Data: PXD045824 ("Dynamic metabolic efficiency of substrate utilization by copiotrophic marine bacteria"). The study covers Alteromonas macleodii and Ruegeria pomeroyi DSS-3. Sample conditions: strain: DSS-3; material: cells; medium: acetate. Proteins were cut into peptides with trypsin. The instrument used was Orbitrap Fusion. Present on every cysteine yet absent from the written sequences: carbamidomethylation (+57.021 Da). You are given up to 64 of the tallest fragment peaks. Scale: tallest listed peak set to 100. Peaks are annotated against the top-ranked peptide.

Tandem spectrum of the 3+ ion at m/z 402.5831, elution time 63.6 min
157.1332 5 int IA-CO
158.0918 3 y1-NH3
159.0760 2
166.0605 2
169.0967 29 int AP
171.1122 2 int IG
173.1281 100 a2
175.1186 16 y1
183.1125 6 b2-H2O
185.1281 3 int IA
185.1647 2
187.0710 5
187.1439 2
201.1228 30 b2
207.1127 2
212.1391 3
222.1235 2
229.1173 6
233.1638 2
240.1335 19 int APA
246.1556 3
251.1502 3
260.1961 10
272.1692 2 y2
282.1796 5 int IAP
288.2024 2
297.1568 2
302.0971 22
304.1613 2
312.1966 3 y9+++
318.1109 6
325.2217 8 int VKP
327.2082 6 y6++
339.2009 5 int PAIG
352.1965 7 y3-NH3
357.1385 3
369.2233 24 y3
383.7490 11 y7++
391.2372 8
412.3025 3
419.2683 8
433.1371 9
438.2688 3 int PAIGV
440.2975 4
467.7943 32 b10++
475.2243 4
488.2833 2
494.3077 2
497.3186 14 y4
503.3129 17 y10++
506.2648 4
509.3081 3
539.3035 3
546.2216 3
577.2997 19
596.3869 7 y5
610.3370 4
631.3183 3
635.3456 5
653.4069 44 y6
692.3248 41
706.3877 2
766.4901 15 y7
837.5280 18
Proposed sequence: SIAPAIGVKPPR (prob. 99%)
Mods: none
Theoretical neutral mass: 1204.7292 Da
Mass error: -1.4 ppm
Matched intensity: 65%
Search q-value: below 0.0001
From protein: Lon protease (lon, Q5LQ83)
Position in protein: 644-655
Taxon: Ruegeria pomeroyi
Likely also present: IDADMLK/2 at m/z 403.21, with b2 229.1173, y2 260.1961, y3 391.2372, y4 506.2648, b5 546.2216, y5 577.2997, y6 692.3248